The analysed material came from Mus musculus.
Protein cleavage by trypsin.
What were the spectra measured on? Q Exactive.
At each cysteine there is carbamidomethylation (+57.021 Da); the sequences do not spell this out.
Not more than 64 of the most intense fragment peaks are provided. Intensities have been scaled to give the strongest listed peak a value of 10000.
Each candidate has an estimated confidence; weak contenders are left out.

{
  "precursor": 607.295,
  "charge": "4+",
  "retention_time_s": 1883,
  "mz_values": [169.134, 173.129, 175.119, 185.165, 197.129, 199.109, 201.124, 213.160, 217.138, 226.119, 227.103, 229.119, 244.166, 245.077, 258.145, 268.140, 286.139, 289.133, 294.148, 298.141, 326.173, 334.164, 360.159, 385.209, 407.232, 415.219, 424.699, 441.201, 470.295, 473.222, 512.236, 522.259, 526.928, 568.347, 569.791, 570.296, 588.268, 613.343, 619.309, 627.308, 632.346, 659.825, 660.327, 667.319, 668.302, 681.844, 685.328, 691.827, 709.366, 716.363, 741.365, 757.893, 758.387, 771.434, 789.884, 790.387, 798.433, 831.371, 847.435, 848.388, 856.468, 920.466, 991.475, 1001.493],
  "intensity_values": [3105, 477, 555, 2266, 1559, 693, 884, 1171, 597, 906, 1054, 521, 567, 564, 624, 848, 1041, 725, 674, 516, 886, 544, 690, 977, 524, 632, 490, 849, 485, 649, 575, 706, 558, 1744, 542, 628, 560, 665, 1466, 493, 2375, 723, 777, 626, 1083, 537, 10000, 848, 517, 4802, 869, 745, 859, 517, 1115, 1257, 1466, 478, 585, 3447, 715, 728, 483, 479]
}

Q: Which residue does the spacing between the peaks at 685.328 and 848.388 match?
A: The gap is 163.060, which matches tyrosine (Y), residue mass 163.063.

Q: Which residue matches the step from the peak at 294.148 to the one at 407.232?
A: With a residue mass of 113.084, leucine or isoleucine (L/I) matches the gap of 113.084.

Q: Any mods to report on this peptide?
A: Modified: yes (oxidation on M19).

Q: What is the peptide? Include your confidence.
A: QRSPTDYPVEDAFCKPQLM(+15.99)K
Confidence: 99%

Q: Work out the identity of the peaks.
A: 294.148 (y_2 +M(+15.99)K), 407.232 (y_3 +L), 632.346 (y_5 +PQ), 920.466 (y_7 +CK), 569.791 (y_9++ +AF), 627.308 (y_10++ +D), 691.827 (y_11++ +E), 741.365 (y_12++ +V), 789.884 (y_13++ +P), 526.928 (y_13+++), 570.296 (b_5), 685.328 (b_6 +D), 848.388 (b_7 +Y), 424.699 (b_7++), 473.222 (b_8++ +P), 568.347 (y_5-CH4SO), 856.468 (y_7-CH4SO), 659.825 (y_11-CH4SO++), 709.366 (y_12-CH4SO++), 268.140 (b_2-NH3), 667.319 (b_6-H2O), 668.302 (b_6-NH3), 334.164 (b_6-H2O++), 831.371 (b_7-NH3), 286.139 (SPT internal), 326.173 (PVE internal), 441.201 (PVED internal), 512.236 (PVEDA internal), 660.327 (y_11-CH4SO++ isotope), 790.387 (y_13++ isotope)

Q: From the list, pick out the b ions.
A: b5, b6, b7 and b8.

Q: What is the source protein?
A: Retinoic acid-induced protein 3 (Gprc5a, Q8BHL4), residues 273 to 292.

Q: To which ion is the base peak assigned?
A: At m/z 685.328 the ion is b_6, which denotes the first 6 residues (QRSPTD), charge 1+.